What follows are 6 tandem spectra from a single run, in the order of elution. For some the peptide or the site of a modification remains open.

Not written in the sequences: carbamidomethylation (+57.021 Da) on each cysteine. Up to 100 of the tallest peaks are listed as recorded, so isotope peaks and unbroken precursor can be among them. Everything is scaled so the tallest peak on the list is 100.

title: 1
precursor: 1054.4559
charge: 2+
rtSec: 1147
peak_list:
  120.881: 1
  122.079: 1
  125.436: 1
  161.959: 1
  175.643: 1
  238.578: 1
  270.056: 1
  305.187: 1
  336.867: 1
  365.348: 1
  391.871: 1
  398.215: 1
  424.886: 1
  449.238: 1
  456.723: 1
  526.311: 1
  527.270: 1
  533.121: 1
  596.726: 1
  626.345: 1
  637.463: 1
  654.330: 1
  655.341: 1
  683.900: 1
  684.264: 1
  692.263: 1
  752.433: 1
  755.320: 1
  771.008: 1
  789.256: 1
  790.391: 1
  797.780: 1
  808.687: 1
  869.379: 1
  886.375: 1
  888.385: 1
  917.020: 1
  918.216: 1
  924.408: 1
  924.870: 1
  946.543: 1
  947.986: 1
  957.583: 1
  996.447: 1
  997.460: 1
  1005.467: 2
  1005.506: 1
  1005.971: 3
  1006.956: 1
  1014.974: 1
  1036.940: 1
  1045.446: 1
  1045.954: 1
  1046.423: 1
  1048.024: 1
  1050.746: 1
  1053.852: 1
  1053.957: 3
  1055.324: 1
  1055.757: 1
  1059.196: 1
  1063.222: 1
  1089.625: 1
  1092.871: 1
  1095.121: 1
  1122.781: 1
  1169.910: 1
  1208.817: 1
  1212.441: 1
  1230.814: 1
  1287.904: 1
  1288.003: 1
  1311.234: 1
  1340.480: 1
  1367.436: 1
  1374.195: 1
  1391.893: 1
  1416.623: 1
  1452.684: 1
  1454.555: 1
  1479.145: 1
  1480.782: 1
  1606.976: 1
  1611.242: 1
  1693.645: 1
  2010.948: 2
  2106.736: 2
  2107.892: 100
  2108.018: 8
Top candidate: FIHQQPQSSS[Phospho]PVY[Phospho]GSSAK
ID confidence: doubtful, 15%
Lower-ranked matches: FIHQQPQSSS[Phospho]PVYGSS[Phospho]AK (doubtful, 10%); FIHQQPQSSS[Phospho]PVYGS[Phospho]SAK (doubtful, 10%); FIHQQPQSS[Phospho]SPVY[Phospho]GSSAK (doubtful, 5%)
Fragment assignments, assuming the first: 305.187 y3+ +SAK, 449.238 y5+ +GS, 692.263 y6+ +Y[Phospho], 888.385 y8+ +PV, 1454.555 y13+, 398.215 b3+ +FIH, 654.330 b5+ +QQ, 1416.623 b12+, 1212.441 y11-NH3+, 1340.480 y12-NH3+, 1693.645 y15-NH3+, 626.345 a5+, 1005.467 precursor-H3PO4++, 1045.446 precursor-H2O++, 2107.892 precursor+, 1005.971 precursor-H3PO4++ isotope, 1045.954 precursor-H2O++ isotope

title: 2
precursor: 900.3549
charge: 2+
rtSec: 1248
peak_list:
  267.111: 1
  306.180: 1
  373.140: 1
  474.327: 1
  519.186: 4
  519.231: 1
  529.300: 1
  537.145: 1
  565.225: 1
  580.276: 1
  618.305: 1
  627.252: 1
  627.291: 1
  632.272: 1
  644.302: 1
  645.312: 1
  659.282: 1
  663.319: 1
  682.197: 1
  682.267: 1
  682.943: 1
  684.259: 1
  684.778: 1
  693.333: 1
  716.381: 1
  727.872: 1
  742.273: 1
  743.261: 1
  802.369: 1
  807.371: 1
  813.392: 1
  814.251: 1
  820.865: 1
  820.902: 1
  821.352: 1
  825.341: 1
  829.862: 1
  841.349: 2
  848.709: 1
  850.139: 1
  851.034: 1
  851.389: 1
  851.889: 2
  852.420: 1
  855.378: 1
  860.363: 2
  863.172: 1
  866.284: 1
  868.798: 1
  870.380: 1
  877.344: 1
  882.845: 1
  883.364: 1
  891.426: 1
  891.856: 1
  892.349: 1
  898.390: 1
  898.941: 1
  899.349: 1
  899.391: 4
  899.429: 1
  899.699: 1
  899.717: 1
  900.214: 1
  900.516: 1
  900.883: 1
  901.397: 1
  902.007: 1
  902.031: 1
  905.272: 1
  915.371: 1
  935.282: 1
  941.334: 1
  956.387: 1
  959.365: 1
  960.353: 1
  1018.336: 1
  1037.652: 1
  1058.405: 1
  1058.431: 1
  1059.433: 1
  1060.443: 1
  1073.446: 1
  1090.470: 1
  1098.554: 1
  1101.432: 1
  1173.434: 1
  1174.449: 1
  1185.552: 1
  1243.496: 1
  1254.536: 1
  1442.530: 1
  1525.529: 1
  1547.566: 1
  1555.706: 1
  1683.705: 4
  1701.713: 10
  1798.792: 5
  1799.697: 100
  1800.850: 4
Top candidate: TTRTS[Phospho]DVGGYYY[Phospho]EK
ID confidence: doubtful, 20%
Lower-ranked matches: TTRT[Phospho]SDVGGYYY[Phospho]EK (doubtful, 10%); TT[Phospho]RTSDVGGYYY[Phospho]EK (doubtful, 10%); T[Phospho]TRTSDVGGYYY[Phospho]EK (doubtful, 10%)
Fragment assignments, assuming the first: 519.186 y3+ +Y[Phospho]EK, 959.365 y7+, 1058.431 y8+ +V, 1173.434 y9+ +D, 627.252 b5+, 742.273 b6+ +D, 841.349 b7+ +V, 941.334 y7-H2O+, 644.302 b6-H3PO4+, 1101.432 b10-NH3+, 1799.697 precursor+, 1059.433 y8+ isotope

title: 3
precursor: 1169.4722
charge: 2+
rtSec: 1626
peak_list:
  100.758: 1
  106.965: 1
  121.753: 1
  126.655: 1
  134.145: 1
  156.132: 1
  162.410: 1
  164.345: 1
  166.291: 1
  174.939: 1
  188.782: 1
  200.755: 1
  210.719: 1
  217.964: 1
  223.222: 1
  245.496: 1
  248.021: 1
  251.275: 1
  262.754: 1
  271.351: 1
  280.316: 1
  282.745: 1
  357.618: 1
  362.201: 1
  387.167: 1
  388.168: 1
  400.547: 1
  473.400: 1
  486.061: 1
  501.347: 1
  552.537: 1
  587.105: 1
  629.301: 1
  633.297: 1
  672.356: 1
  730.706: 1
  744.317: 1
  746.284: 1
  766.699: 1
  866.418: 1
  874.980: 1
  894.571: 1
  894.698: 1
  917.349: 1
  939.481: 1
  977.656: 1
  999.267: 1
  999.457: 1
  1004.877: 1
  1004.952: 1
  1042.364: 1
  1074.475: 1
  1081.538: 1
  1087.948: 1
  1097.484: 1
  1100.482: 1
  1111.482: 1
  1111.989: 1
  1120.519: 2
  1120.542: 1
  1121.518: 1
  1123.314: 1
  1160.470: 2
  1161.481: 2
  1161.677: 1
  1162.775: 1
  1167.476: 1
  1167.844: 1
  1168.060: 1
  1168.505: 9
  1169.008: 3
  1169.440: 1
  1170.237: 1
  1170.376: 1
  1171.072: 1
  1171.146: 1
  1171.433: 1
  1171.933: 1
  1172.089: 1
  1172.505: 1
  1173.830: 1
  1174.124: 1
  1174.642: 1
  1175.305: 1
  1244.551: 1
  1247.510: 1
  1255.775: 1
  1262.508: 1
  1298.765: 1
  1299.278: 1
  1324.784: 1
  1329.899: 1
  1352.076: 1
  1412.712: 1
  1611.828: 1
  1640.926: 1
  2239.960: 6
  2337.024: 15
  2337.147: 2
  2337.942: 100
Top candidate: RDDIEDGDS[Phospho]MISSATSDTGSAK
ID confidence: doubtful, 10%
Lower-ranked matches: RDDIEDGDSMISSATS[Phospho]DTGSAK (doubtful, 10%); RDDIEDGDSMIS[Phospho]SATSDTGSAK (doubtful, 10%); RDDIEDGDSMISS[Phospho]ATSDTGSAK (doubtful, 10%)
Fragment assignments, assuming the first: 362.201 y4+, 387.167 b3+ +RDD, 629.301 b5+ +IE, 744.317 b6+ +D, 1160.470 precursor-H2O++, 2337.942 precursor+

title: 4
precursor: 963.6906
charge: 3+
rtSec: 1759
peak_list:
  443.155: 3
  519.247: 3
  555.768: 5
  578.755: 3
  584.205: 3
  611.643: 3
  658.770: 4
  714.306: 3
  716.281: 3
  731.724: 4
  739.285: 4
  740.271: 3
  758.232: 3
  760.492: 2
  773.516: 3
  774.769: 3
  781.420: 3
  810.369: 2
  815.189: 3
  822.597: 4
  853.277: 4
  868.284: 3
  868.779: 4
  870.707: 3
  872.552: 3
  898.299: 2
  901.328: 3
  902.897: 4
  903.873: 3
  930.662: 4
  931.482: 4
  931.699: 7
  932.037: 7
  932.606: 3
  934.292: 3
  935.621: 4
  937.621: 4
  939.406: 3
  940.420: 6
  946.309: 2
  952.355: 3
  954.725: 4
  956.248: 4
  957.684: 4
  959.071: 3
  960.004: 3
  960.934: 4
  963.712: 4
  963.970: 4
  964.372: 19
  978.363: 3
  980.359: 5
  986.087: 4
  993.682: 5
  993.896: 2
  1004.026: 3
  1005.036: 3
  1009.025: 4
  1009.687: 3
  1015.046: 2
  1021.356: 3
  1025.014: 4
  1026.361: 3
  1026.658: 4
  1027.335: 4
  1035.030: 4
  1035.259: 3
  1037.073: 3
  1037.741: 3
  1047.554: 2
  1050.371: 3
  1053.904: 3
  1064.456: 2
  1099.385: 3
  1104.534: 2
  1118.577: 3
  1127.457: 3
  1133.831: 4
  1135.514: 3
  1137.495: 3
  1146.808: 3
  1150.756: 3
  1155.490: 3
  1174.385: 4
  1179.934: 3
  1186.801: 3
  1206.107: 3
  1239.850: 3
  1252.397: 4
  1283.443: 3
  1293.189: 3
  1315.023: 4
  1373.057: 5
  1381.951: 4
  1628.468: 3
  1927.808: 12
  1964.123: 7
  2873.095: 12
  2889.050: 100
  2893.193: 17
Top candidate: SKDY[Phospho]DVY[Phospho]SDNDICSQESEDNFAK
ID confidence: doubtful, 25%
Lower-ranked matches: S[Phospho]KDYDVY[Phospho]SDNDICSQESEDNFAK (doubtful, 10%); S[Phospho]KDY[Phospho]DVYSDNDICSQESEDNFAK (doubtful, 5%); SKDYDVY[Phospho]S[Phospho]DNDICSQESEDNFAK (doubtful, 5%)
Fragment assignments, assuming the first: 810.369 y7+, 939.406 y8+ +E, 714.306 y12++, 731.724 b11++, 868.284 b13++ +IC, 957.684 precursor-H2O+++, 2889.050 precursor+, 868.779 b13++ isotope

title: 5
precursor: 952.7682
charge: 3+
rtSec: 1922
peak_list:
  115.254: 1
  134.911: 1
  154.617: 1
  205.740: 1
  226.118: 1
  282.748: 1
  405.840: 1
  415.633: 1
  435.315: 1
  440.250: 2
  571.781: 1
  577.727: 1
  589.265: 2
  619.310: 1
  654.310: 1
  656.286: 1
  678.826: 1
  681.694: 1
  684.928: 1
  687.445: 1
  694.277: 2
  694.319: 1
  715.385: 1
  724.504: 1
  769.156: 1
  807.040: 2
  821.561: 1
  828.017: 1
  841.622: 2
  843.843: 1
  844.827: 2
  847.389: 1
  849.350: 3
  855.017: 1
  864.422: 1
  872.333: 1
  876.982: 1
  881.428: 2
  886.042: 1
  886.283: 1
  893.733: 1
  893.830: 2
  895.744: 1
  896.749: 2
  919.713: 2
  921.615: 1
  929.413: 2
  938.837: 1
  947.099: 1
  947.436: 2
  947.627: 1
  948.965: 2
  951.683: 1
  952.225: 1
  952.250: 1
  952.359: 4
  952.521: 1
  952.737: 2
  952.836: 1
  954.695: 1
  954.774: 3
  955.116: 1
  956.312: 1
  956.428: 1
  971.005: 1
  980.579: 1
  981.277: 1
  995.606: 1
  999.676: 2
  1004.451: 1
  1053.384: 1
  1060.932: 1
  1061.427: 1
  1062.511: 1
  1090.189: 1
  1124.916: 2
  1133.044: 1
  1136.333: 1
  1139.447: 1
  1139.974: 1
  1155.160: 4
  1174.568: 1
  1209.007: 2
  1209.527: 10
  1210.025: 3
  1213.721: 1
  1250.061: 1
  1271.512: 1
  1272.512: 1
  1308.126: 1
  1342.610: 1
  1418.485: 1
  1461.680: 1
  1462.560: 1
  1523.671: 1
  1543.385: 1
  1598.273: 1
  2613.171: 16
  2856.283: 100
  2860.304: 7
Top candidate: ATAPVPTVGEGYGY[Phospho]GHESELSQASAAAR
ID confidence: doubtful, 20%
Lower-ranked matches: ATAPVPTVGEGY[Phospho]GYGHESELSQASAAAR (doubtful, 20%); ATAPVPTVGEGYGYGHESELSQAS[Phospho]AAAR (doubtful, 10%); ATAPVPTVGEGYGYGHESELS[Phospho]QASAAAR (doubtful, 5%)
Fragment assignments, assuming the first: 678.826 y13++, 1209.007 y23++, 2613.171 y25+ +PV, 1342.610 y26++ +A, 440.250 b5+, 1250.061 y24-NH3++, 226.118 b3-H2O+, 947.099 precursor-NH3+++, 2856.283 precursor+, 947.436 precursor-NH3+++ isotope

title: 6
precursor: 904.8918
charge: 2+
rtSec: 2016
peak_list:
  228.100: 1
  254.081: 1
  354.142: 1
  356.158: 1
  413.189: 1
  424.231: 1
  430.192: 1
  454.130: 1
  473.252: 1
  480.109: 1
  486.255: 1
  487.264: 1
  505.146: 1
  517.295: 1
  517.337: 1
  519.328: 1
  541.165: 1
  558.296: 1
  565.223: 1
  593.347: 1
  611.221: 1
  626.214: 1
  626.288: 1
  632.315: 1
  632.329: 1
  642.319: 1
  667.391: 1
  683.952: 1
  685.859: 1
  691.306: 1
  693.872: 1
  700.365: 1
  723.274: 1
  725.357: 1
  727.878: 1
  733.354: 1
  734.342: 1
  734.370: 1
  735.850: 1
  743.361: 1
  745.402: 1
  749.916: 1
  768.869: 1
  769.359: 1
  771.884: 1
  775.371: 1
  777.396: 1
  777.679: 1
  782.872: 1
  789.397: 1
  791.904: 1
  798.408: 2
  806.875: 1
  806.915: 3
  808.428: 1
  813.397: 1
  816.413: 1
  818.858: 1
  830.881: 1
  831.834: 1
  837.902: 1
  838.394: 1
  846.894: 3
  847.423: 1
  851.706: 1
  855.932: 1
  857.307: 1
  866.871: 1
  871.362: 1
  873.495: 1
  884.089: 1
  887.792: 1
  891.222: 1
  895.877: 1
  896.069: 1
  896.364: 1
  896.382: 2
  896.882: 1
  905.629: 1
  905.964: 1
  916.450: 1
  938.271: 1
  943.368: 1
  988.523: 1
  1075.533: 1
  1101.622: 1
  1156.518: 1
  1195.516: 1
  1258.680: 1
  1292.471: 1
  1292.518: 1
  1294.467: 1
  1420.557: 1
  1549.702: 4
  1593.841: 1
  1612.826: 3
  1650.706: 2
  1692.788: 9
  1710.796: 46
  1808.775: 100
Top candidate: SAS[Phospho]QSS[Phospho]LDKLDQELK
ID confidence: tentative, 60%
Lower-ranked matches: S[Phospho]ASQSS[Phospho]LDKLDQELK (doubtful, 15%); SASQS[Phospho]S[Phospho]LDKLDQELK (doubtful, 5%)
Species: Homo sapiens
Fragment assignments, assuming the first: 517.295 y4+, 632.329 y5+ +D, 745.402 y6+ +L, 873.495 y7+ +K, 988.523 y8+ +D, 1101.622 y9+ +L, 1650.706 y13+, 454.130 b4+, 541.165 b5+ +S, 1292.471 b11+, 1420.557 b12+ +Q, 831.834 b14++ +EL, 486.255 y8-NH3++, 626.288 y10-NH3++, 733.354 y12-H2O++, 228.100 b3-H3PO4+, 356.158 b4-H3PO4+, 723.274 b7-H3PO4+, 895.877 precursor-H2O++, 896.382 precursor-NH3++, 1808.775 precursor+, 896.882 precursor-NH3++ isotope

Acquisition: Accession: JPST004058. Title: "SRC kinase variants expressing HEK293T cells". This one is from Homo sapiens. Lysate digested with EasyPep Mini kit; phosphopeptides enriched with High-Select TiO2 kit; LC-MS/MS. Protein cleavage by trypsin.